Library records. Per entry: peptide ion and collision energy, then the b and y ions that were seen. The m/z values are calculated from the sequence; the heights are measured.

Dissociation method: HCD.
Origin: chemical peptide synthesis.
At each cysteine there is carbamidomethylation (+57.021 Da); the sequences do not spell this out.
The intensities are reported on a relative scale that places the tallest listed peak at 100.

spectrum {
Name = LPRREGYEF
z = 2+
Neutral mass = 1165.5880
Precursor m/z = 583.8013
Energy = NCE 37
[166.086, 100] "y1";[262.177, 11] "b4++";[326.698, 22] "b5++";
[355.209, 19] "b6++";[367.245, 9] "b3";[436.741, 20] "b7++";
[478.733, 24] "y7++";[501.262, 77] "b8++";[527.259, 58] "y8++";
[800.357, 26] "y6"
}

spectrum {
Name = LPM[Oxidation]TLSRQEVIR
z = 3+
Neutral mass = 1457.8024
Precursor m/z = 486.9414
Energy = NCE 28
[175.119, 6] "y1";[211.144, 8] "b2";[358.180, 1] "b3";
[387.271, 5] "y3";[444.257, 15] "y7++";[500.799, 18] "y8++";
[516.314, 3] "y4";[551.322, 69] "y9++";[624.840, 92] "y10++";
[644.373, 2] "y5";[673.366, 100] "y11++"
}

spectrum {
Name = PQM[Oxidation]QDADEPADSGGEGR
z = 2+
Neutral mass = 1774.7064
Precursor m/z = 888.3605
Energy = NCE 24
[175.119, 2] "y1";[226.119, 42] "b2";[232.140, 14] "y2";
[373.154, 28] "b3";[418.204, 5] "y4";[475.226, 10] "y5";
[501.213, 16] "b4";[562.258, 50] "y6";[616.240, 34] "b5";
[677.285, 14] "y7";[687.277, 13] "b6";[748.322, 4] "y8";
[775.805, 19] "y15++";[802.304, 41] "b7";[839.834, 17] "y16++";
[845.375, 100] "y9";[931.346, 32] "b8";[974.417, 53] "y10";
[1089.444, 25] "y11";[1099.436, 4] "b10";[1160.481, 29] "y12";
[1214.463, 21] "b11";[1275.508, 19] "y13";[1403.567, 13] "y14";
[1544.581, 6] "b15";[1550.602, 22] "y15"
}

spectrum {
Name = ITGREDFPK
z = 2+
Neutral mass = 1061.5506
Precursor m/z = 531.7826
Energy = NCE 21
[147.113, 6] "y1";[244.166, 52] "y2";[391.234, 75] "y3";
[458.730, 6] "b8++";[475.241, 8] "y8++";[506.261, 14] "y4";
[557.304, 13] "b5";[672.331, 100] "b6";[819.400, 70] "b7";
[848.426, 5] "y7";[949.474, 5] "y8"
}

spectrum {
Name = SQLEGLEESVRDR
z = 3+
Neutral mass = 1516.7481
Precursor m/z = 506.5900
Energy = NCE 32
[175.119, 10] "y1";[216.098, 30] "b2";[290.146, 1] "y2";
[316.677, 3] "y5++";[329.182, 3] "b3";[381.199, 6] "y6++";
[445.720, 4] "y7++";[458.225, 1] "b4";[502.262, 3] "y8++";
[530.773, 43] "y9++";[595.294, 46] "y10++";[632.347, 1] "y5";
[651.836, 100] "y11++";[715.865, 1] "y12++";[761.390, 1] "y6";
[886.415, 2] "b8";[890.433, 1] "y7";[1060.538, 1] "y9"
}

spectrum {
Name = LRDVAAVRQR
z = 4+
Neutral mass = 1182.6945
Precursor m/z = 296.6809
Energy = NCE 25
[175.119, 12] "y1";[193.113, 7] "b3++";[270.192, 5] "b2";
[279.677, 8] "y4++";[303.178, 3] "y2";[315.196, 66] "y5++";
[337.202, 1] "b9+++";[350.714, 100] "y6++";[357.544, 29] "y9+++";
[385.219, 38] "b3";[400.248, 4] "y7++";[457.762, 3] "y8++";
[484.288, 16] "b4";[555.325, 1] "b5"
}

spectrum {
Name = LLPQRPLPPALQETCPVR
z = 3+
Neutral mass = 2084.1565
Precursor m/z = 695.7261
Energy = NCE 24
[175.119, 3] "y1";[227.175, 18] "b2";[274.187, 1] "y2";
[316.663, 1] "y5++";[353.224, 1] "b6++";[371.240, 7] "y3";
[381.184, 1] "y6++";[409.766, 1] "b7++";[445.213, 5] "y7++";
[452.287, 1] "b4";[458.292, 5] "b8++";[501.755, 5] "y8++";
[506.819, 1] "b9++";[531.271, 7] "y4";[542.337, 5] "b10++";
[585.800, 2] "y10++";[598.879, 4] "b11++";[608.388, 2] "b5";
[632.318, 17] "y5";[634.327, 26] "y11++";[662.909, 2] "b12++";
[705.441, 1] "b6";[727.430, 3] "b13++";[739.395, 2] "y13++";
[761.361, 22] "y6";[777.954, 1] "b14++";[817.446, 2] "y14++";
[818.525, 12] "b7";[857.969, 1] "b15++";[881.475, 2] "y15++";
[889.420, 18] "y7";[915.577, 1] "b8";[930.001, 100] "y16++";
[986.543, 1] "y17++";[1002.504, 5] "y8";[1073.541, 3] "y9";
[1083.667, 5] "b10";[1170.594, 5] "y10";[1196.751, 3] "b11";
[1267.646, 2] "y11";[1477.783, 1] "y13"
}

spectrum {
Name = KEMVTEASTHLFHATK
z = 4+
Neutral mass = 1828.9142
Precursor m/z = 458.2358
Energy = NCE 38
[147.113, 100] "y1";[248.160, 31] "y2";[258.145, 57] "b2";
[319.198, 18] "y3";[389.185, 37] "b3";[427.238, 35] "y7++";
[456.257, 23] "y4";[481.253, 11] "y13+++";[488.254, 32] "b4";
[489.234, 22] "b9++";[521.277, 18] "y9++";[556.796, 23] "y10++";
[603.325, 23] "y5";[621.317, 11] "y11++";[716.409, 25] "y6";
[853.468, 12] "y7"
}

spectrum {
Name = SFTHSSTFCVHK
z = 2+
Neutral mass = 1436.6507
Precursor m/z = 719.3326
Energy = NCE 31
[147.113, 9] "y1";[235.108, 19] "b2";[284.172, 51] "y2";
[336.155, 6] "b3";[473.214, 17] "b4";[551.759, 58] "y9++";
[560.246, 9] "b5";[602.282, 58] "y10++";[646.280, 25] "b11++";
[690.339, 6] "y5";[791.387, 17] "y6";[878.419, 52] "y7";
[965.451, 100] "y8";[1055.425, 20] "b9";[1102.510, 30] "y9";
[1154.494, 21] "b10";[1203.557, 8] "y10"
}